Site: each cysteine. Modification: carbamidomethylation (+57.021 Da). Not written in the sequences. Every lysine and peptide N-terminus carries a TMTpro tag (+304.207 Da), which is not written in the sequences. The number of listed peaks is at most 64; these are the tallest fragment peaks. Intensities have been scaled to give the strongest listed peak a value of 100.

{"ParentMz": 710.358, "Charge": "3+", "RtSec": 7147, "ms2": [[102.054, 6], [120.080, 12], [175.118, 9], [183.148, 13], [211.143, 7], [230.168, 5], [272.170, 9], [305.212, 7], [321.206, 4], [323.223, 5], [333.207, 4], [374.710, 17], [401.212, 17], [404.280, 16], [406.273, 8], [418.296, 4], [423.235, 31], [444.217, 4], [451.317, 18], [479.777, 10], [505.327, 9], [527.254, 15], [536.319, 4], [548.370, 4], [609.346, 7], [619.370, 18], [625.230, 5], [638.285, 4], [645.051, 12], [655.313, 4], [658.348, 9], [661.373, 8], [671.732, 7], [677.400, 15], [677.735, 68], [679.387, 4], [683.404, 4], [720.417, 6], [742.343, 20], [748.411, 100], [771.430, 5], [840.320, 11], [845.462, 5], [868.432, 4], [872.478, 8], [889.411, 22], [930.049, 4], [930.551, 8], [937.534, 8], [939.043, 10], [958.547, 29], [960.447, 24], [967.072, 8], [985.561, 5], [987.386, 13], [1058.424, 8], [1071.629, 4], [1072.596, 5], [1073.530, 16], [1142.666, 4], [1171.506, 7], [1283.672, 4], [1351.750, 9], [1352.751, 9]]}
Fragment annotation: 175.118 y1 +R, 401.212 y3 +PE, 625.230 y5 +GS(+79.97), 840.320 y7 +SQ, 987.386 y8 +F, 1058.424 y9 +A, 1171.506 y10 +L, 404.280 b1 +V, 505.327 b2 +T, 619.370 b3 +N, 748.411 b4 +E, 845.462 b5 +P, 958.547 b6 +I, 1071.629 b7 +L, 1142.666 b8 +A, 527.254 y5-H3PO4, 655.313 y6-H3PO4, 742.343 y7-H3PO4, 889.411 y8-H3PO4, 960.447 y9-H3PO4, 1073.530 y10-H3PO4, 1283.672 y12-H3PO4, 720.417 a4, 930.551 a6, 183.148 internal PI-CO, 211.143 internal PI, 102.054 immonium E, 120.080 immonium F, 305.212 whole tag
Proposed sequence: VTNEPILAFSQGS(+79.97)PER, 0.98
Modified residues: phosphorylation on S13
Matched intensity: 55%
Cleavages seen: 12 of 15
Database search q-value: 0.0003
Observed mass: 2128.052 Da
Order not fixed by the main ion series: S10-Q11, G12-S13, P14-E15

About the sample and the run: Recorded for this sample: fraction: 1. The digest was prepared with trypsin. Precursors were fragmented using HCD.